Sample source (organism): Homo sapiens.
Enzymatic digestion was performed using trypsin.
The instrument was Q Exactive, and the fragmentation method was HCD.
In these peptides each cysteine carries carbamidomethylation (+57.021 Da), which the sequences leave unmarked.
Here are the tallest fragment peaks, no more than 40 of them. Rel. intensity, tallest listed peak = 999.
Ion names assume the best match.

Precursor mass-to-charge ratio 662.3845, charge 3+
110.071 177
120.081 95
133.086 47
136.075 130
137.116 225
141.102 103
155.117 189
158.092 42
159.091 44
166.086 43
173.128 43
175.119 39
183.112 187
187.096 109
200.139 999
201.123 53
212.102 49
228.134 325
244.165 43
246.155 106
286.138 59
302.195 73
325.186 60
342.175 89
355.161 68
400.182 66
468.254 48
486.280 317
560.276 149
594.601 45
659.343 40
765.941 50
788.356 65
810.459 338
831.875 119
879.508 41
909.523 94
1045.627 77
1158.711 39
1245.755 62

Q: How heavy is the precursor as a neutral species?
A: Computed: 1984.132 Da. Method: (m/z − 1.00728) × 3.

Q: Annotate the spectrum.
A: 120.081 is Imm-F, 137.116 is y1-H2O+, 173.128 is int(IS-CO), 183.112 is int(IS-H2O), 200.139 is a2+, 201.123 is int(IS), 212.102 is int(PN), 228.134 is b2+, 286.138 is int(IGD), 302.195 is y2+, 325.186 is int(PNL), 342.175 is b3+, 400.182 is int(NIGD), 486.280 is y4+, 765.941 is y14++, 810.459 is y7+, 879.508 is y16++, 909.523 is y8+, 1045.627 is y9+, 1158.711 is y10+, 1245.755 is y11+

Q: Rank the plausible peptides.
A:
#1 NINIGDISIK[Label:13C(6)15N(2)]VPNLPSFK[Label:13C(6)15N(2)] (prob. 99%)

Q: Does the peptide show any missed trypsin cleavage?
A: It has none.

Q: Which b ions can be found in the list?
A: b2 and b3.

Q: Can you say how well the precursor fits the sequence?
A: The deviation from the calculated m/z of 662.3849 is -0.6 ppm.